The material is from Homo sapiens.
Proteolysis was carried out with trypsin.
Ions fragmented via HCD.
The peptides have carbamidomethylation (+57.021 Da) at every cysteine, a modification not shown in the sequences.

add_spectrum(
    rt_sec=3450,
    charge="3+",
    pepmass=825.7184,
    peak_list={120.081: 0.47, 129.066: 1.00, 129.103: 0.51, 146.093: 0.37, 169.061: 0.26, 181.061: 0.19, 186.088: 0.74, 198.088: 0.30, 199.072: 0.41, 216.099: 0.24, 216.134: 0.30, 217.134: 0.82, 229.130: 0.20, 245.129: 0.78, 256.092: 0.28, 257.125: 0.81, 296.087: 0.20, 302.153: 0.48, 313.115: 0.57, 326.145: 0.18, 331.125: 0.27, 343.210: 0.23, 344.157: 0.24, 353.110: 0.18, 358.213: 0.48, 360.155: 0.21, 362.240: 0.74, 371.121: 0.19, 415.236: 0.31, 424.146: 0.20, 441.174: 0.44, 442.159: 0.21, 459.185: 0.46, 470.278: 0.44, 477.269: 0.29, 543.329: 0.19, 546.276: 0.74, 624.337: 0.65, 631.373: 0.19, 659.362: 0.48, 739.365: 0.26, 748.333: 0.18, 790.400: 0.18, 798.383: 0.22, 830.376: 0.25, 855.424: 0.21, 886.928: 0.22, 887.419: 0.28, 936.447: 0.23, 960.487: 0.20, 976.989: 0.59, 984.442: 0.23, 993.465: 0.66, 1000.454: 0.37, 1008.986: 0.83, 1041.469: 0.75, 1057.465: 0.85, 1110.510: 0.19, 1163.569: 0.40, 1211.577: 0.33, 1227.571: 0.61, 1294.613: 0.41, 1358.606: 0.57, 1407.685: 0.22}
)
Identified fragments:
mz,ion
120.08,imm F
129.07,b2
129.10,y1-H2O
229.13,a3
257.13,b3
302.15,internal LGM
313.12,internal QSD-H2O
326.15,b4-H2O
331.13,internal QSD
344.16,b4
358.21,internal PFL
360.16,internal DPF
362.24,y3
415.24,internal PFLG
441.17,b5-H2O
442.16,b5-NH3
459.19,b5
477.27,y4
546.28,internal PFLGM
624.34,y5
659.36,internal PFLGMI
739.37,y6
798.38,b8-H2O
830.38,y16++
886.93,y17++
936.45,y9-CH4SO
976.99,y19-CH4SO++
993.47,y10-CH4SO
1008.99,y19++
1057.47,y10
1163.57,y12-CH4SO
1227.57,y12
1294.61,y13-CH4SO
1358.61,y13
First choice: AGQSDPFLGMIMGLGGGM(+15.99)DFDSKK (confidence 0.50) / AGQSDPFLGMIM(+15.99)GLGGGMDFDSKK (confidence 0.45)
These differ only in where the modification sits.